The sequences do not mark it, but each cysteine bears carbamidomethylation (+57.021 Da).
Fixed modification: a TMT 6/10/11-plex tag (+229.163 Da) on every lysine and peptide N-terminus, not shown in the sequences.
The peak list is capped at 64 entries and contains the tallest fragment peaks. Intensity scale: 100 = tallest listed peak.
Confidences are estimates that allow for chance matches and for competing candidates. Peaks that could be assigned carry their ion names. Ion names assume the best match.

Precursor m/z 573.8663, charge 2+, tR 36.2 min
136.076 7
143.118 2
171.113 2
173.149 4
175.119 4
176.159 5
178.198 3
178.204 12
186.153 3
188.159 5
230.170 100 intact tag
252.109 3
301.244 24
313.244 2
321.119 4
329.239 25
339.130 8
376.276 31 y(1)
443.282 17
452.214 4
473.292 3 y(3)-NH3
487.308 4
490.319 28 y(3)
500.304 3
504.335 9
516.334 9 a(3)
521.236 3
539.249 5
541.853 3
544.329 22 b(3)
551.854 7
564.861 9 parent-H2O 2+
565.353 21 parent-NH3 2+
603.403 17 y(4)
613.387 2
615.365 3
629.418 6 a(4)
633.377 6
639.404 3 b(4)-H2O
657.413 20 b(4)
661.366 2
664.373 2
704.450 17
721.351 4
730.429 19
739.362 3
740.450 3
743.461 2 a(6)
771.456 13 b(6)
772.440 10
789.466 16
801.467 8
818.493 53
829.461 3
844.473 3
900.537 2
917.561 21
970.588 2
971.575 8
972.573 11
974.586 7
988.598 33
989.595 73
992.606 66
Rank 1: TVNLGGK
Confidence: tentative, 60%
Other possibilities: anything else [tentative, 40%]
Observed mass: 1145.718 Da

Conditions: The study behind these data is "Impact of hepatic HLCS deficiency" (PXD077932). Taxonomy: Mus musculus. Recorded for this sample: run type: fraction series; material: liver; genotype: Hlcs floxed; time: 24 h fasted; tmt mix: eGFP-injected control and iCre-injected Hlcs liver knockout; fraction: 9. The enzyme used for digestion was trypsin. Instrument: Orbitrap Fusion Lumos, HCD.